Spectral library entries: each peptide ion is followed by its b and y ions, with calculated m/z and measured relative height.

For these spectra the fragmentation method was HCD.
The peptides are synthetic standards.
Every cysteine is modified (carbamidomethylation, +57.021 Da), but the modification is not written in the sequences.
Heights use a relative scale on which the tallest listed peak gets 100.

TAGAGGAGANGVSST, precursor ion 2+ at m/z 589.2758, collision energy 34
120.066,"96" "y1"
173.092,"83" "b2"
207.098,"95" "y2"
230.114,"100" "b3"
294.130,"25" "y3"
301.151,"28" "b4"
358.172,"15" "b5"
415.194,"11" "b6"
486.231,"25" "b7"
543.252,"13" "b8"
614.289,"24" "b9"
728.332,"8" "b10"
785.354,"37" "b11"
884.422,"7" "b12"

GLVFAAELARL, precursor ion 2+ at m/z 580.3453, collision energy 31
132.102,"4" "y1"
171.113,"17" "b2"
270.181,"51" "b3"
288.203,"8" "y2"
359.240,"15" "y3"
372.224,"5" "y7^2"
417.250,"5" "b4"
445.758,"6" "y8^2"
472.324,"20" "y4"
488.287,"7" "b5"
514.798,"2" "b10^2"
559.324,"4" "b6"
601.367,"33" "y5"
672.404,"86" "y6"
688.366,"2" "b7"
743.441,"100" "y7"
890.509,"93" "y8"
989.578,"5" "y9"

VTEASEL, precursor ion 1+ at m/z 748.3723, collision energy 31
201.123,"75" "b2"
330.166,"100" "b3"
348.177,"27" "y3"
401.203,"82" "b4"
488.235,"29" "b5"
617.278,"14" "b6"